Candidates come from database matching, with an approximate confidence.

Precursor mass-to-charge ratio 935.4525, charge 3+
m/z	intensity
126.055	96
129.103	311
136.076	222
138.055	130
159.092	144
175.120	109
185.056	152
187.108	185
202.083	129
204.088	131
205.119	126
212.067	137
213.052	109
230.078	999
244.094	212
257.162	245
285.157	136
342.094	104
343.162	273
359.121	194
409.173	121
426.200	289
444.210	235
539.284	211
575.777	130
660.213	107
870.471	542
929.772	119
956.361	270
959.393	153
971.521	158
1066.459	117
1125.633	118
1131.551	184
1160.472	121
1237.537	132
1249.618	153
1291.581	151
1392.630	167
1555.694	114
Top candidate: (cam)-NLQVVHQNC(cam)VYTC(cam)C(cam)TPVEEAVAR
P(correct): 0.30
Alternative assignments: none
Precursor neutral mass: 2803.336 Da
Ion assignments: 136.076 Y immonium, 175.120 y1, 257.162 a2, 285.157 b2, 575.777 b9++, 870.471 y8, 929.772 precursor-NH3+++, 971.521 y9, 1131.551 y10, 1249.618 b10, 1291.581 y11, 1392.630 y12, 1555.694 y13

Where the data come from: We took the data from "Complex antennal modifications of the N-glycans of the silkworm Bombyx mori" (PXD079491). Biological source: Bombyx mori. Conditions of this sample: extract: HILIC glycopeptide enrichment, trypsin in-solution digest. Enzymatic digestion was performed using trypsin. For these measurements the instrument was Q Exactive HF and fragmentation was done by HCD.